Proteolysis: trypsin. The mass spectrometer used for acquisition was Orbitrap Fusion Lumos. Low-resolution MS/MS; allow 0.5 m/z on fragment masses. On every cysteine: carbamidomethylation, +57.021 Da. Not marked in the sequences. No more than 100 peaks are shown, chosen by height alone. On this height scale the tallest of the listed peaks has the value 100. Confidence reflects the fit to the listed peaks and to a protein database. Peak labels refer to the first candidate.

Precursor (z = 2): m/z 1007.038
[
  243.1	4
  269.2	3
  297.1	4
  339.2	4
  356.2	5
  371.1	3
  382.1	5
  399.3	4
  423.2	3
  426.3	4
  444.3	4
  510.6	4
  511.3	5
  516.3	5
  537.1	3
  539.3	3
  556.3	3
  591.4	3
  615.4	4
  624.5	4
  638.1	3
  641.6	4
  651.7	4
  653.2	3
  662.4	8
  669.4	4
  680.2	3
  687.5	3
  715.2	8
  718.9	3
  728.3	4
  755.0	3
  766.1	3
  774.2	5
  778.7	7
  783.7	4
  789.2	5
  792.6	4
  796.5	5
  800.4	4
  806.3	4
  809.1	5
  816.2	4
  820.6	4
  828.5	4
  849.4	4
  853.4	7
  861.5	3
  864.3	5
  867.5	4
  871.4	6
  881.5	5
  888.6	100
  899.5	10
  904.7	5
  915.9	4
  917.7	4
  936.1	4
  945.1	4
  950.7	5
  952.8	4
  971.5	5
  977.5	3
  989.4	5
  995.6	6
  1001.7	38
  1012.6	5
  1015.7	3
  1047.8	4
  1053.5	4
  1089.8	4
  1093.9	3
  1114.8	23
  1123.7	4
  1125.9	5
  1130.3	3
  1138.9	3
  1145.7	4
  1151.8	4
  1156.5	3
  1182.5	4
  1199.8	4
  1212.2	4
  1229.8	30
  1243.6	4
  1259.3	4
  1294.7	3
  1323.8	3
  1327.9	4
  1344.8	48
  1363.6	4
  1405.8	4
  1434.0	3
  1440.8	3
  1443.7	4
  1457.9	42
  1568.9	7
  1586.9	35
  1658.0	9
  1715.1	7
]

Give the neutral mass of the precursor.
Applying (m/z − 1.00728) × 2 yields 2012.061 Da.

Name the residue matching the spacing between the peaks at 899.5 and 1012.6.
The observed gap, 113.1, agrees with the residue mass of leucine or isoleucine (L/I), 113.1.

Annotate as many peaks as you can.
444.3 = y4 | 591.4 = y5 | 662.4 = y6 | 888.6 = y8 | 1001.7 = y9 | 1114.8 = y10 | 1229.8 = y11 | 615.4 = y11^2+ | 1344.8 = y12 | 1457.9 = y13 | 1586.9 = y14 | 1658.0 = y15 | 1715.1 = y16 | 356.2 = b4 | 556.3 = b6 | 669.4 = b7 | 899.5 = b9 | 1012.6 = b10 | 1440.8 = y13-17 | 1568.9 = y14-18 | 339.2 = b4-17 | 539.3 = b6-17 | 881.5 = b9-18 | 995.6 = b10-17 | 1405.8 = b14-17 | 399.3 = a5 | 1323.8 = a13

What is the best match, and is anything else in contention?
{"LANGAELDDLLPEAFAVVR": "99%"}

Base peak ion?
The peak at m/z 888.6 belongs to y8, i.e. the last 8 residues (PEAFAVVR), charge 1+.